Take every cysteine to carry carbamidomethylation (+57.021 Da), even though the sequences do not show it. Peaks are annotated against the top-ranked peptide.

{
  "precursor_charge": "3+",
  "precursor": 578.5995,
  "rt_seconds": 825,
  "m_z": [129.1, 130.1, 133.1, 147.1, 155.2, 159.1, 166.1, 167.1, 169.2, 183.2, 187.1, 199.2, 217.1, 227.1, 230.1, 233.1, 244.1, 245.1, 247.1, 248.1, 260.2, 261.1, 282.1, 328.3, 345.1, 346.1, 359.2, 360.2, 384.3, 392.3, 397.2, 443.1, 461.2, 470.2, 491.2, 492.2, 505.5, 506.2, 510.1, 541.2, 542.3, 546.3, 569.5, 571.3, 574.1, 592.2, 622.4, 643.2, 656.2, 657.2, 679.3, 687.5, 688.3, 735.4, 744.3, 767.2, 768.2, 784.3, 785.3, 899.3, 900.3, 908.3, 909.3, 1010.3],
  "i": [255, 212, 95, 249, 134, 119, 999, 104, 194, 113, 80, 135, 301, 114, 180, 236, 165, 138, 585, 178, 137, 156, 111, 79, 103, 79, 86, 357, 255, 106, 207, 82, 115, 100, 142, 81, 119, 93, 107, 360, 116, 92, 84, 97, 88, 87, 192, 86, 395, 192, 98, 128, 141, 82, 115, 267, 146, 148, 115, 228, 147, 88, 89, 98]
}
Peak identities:
147.1 y(1)+ +K
260.2 y(2)+ +I
397.2 y(3)+ +H
199.2 y(3)++
541.2 y(5)+ +GS
656.2 y(6)+ +D
784.3 y(7)+ +Q
899.3 y(8)+ +D
622.4 y(11)++ +TDQ
744.3 y(13)++ +IM
247.1 b(2)+ +VM[Oxidation]
360.2 b(3)+ +I
491.2 b(4)+ +M
592.2 b(5)+ +T
542.3 y(5)+ isotope
657.2 y(6)+ isotope
900.3 y(8)+ isotope
Top hit: VM[Oxidation]IMTDQDQDGSHIK
Probability: 99%
Modified residues: oxidation on M2 | Chemical formula: C70H116N20O27S2 | Monoisotopic mass: 1732.7760 Da | Error: +0.4 ppm | Cleavages seen: 11 of 14 | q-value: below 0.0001 | Protein: DNA topoisomerase 2 (Top2, P15348) | Residues: 516-530 | Organism: Drosophila melanogaster | Precursor neutral mass: 1732.777 Da

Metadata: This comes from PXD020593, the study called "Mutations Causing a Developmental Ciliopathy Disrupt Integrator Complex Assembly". Species listed for the study: Drosophila melanogaster and Homo sapiens. Experimental condition: strain: S2. The sample was digested using trypsin. The mass spectrometer was Orbitrap Fusion. MS2 resolution: low (0.5 m/z tolerance).